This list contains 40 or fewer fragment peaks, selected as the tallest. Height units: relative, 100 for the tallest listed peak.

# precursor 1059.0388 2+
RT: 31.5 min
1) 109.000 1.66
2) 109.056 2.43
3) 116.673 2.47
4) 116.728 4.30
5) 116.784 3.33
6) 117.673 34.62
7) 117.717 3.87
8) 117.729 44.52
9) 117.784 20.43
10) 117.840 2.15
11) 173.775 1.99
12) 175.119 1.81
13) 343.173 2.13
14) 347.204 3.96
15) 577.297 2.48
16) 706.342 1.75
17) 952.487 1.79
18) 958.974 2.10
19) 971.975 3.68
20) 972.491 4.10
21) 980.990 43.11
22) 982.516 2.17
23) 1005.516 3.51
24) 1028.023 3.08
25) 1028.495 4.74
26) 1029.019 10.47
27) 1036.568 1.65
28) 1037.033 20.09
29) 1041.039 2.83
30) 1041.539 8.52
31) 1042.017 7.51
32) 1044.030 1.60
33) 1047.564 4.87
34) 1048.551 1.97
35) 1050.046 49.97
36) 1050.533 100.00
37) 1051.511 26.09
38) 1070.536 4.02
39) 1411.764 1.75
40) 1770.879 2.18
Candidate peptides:
1) GRESGGQVVAEKGRETETAR	90%
Molecular formula: C84H145N31O33; Theoretical neutral mass: 2116.0621 Da; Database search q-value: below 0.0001; Precursor neutral mass: 2116.063 Da
Peak annotations: 175.119 y_1; 343.173 b_3; 347.204 y_3; 577.297 y_5; 706.342 y_6; 952.487 y_18++; 971.975 b_19++; 1047.564 y_9; 1050.046 prec-H2O++; 1050.533 prec-NH3++; 1070.536 b_11; 1411.764 b_14; 1770.879 b_17

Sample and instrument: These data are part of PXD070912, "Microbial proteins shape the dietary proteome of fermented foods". Digestion of the proteins employed trypsin. The spectra come from Orbitrap Exploris 480, and fragmentation was by HCD.